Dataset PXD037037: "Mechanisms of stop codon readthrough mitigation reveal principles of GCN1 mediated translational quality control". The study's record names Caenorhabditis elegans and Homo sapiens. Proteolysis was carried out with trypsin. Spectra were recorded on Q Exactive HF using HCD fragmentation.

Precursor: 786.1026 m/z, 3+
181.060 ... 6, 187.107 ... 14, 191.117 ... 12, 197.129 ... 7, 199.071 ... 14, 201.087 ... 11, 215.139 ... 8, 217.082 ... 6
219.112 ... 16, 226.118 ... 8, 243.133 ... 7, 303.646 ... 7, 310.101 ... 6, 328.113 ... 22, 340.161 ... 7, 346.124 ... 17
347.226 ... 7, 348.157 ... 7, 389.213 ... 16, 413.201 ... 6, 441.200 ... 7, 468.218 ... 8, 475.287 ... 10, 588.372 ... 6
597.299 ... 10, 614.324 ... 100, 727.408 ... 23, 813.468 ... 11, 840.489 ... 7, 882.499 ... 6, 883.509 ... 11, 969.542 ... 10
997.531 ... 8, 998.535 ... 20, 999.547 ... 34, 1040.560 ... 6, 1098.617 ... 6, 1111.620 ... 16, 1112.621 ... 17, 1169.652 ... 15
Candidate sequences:
  LALK[Carboxymethyl]TIDWVAFAEIIPQNQK | tentative
Labelled peaks: internal AF-CO = 191.117, internal TI-H2O = 197.129, internal AE = 201.087, internal TI = 215.139, internal AF = 219.112, internal PQ = 226.118, internal EI = 243.133, internal PQN = 340.161, y3 = 389.213, internal PQNQ = 468.218, y5-NH3 = 597.299, y5 = 614.324, y6 = 727.408, b7 = 813.468, y7 = 840.489, y8 = 969.542, b8 = 999.547, b9 = 1098.617, b10 = 1169.652